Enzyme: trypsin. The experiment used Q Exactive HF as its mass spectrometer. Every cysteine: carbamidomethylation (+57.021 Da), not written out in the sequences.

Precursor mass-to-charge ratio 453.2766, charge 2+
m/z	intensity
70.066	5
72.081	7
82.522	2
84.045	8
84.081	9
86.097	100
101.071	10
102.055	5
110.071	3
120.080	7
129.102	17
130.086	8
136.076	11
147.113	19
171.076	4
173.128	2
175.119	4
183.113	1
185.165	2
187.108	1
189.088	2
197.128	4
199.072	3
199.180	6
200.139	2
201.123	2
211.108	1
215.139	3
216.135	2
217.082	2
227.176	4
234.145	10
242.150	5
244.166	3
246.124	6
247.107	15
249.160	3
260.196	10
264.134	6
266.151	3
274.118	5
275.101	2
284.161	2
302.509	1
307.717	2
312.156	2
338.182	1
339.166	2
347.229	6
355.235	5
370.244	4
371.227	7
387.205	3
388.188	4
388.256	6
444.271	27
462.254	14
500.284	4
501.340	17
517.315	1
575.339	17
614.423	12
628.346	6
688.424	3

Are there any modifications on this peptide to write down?
No, there is none to report.

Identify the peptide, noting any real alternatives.
QYLLQLK - 0.99

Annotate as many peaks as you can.
84.045 = imm(Q-NH3), 84.081 = imm(K-NH3), 86.097 = imm(L/I), 101.071 = a1, 129.102 = y1-H2O, 130.086 = y1-NH3, 136.076 = imm(Y), 147.113 = y1, 199.180 = internal LL-CO, 227.176 = internal LL, 242.150 = internal LQ, 260.196 = y2, 264.134 = a2, 274.118 = b2-H2O, 275.101 = b2-NH3, 307.717 = y5 2+, 355.235 = internal LLQ, 370.244 = y3-H2O, 371.227 = y3-NH3, 387.205 = b3-H2O, 388.188 = b3-NH3, 388.256 = y3, 444.271 = parent-H2O 2+, 500.284 = b4-H2O, 501.340 = y4, 614.423 = y5, 628.346 = b5-H2O

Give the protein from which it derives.
Aminopeptidase (A0A7M7QKC8), residues 208 to 214; it is shared, with other genes numbering 1.

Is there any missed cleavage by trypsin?
None were missed.

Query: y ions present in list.
y1, y2, y3, y4 and y5.

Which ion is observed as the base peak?
The signal at m/z 86.097 is annotated imm(L/I): the immonium ion of leucine or isoleucine.